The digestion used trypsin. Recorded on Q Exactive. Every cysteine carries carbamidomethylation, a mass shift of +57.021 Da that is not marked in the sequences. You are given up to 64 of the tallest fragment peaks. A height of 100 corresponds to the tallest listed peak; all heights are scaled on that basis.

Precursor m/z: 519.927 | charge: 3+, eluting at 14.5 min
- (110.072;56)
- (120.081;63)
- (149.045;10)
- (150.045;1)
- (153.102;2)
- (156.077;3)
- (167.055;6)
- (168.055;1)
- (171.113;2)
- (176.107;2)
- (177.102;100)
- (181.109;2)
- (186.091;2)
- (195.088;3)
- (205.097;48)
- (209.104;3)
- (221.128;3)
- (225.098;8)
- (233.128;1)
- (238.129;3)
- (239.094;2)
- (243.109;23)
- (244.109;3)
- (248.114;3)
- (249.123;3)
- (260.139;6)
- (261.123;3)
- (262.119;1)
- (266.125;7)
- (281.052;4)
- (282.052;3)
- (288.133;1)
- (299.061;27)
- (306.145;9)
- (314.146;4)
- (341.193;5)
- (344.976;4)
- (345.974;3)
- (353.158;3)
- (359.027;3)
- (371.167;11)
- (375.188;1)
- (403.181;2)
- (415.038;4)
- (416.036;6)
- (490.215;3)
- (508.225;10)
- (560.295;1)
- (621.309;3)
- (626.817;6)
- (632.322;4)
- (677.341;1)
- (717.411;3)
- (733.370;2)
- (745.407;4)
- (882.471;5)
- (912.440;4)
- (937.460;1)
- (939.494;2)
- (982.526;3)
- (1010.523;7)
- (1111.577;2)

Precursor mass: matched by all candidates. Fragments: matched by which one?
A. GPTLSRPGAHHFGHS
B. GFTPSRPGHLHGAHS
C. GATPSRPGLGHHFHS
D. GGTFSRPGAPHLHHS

Choice B, GFTPSRPGHLHGAHS.

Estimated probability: 99%
Explained peaks: 243.109 -> y2 | 314.146 -> y3 | 371.167 -> y4 | 508.225 -> y5 | 621.309 -> y6 | 912.440 -> y9 | 626.817 -> y12^2 | 677.341 -> y13^2 | 205.097 -> b2 | 306.145 -> b3 | 937.460 -> b9 | 225.098 -> y2-H2O | 353.158 -> y4-H2O | 490.215 -> y5-H2O | 288.133 -> b3-H2O | 177.102 -> a2 | 181.109 -> int. AH-CO | 195.088 -> int. GH | 209.104 -> int. AH | 221.128 -> int. FT-CO | 249.123 -> int. FT | 266.125 -> int. HGA | 341.193 -> int. PSR | 403.181 -> int. HGAH | 632.322 -> int. PSRPGH | 110.072 -> Imm-H | 120.081 -> Imm-F | 244.109 -> y2 13C